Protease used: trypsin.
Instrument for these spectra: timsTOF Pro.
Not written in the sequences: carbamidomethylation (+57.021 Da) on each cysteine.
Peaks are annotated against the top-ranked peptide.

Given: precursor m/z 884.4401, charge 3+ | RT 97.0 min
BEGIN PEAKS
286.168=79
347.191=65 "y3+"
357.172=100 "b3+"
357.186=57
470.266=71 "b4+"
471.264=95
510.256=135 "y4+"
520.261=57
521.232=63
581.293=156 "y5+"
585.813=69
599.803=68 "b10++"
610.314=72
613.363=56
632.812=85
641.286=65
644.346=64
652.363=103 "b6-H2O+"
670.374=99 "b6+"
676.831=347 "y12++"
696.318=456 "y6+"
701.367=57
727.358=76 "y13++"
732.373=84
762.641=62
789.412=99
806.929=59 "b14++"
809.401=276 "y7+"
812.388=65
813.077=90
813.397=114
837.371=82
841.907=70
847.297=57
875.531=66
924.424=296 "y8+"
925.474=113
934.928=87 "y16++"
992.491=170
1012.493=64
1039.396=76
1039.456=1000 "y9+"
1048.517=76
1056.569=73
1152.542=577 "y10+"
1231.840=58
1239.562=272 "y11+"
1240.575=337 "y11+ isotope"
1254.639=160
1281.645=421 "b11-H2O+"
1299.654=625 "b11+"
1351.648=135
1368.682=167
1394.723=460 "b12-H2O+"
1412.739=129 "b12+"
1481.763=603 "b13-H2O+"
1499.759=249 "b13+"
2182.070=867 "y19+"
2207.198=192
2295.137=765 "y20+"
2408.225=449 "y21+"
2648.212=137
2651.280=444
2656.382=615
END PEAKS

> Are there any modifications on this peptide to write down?
No modifications to list.

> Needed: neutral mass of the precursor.
Evaluating 3 × (m/z − 1.00728) gives 2650.298 Da.

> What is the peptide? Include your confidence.
DQLISLIHDYTISIDDLDAYAEK - 99%

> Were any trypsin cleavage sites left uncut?
None.

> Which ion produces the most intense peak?
The ion y9+ accounts for m/z 1039.456: the last 9 residues (DDLDAYAEK), charge 1+.

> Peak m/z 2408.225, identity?
Ion: y21+. m/z: 2408.225. Corresponds to the last 21 residues (LISLIHDYTISIDDLDAYAEK), charge 1+.

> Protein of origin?
Apolipoprotein B-100-like (apoba, A0A8C2EHD3, Cyprinus carpio), residues 2094 to 2116.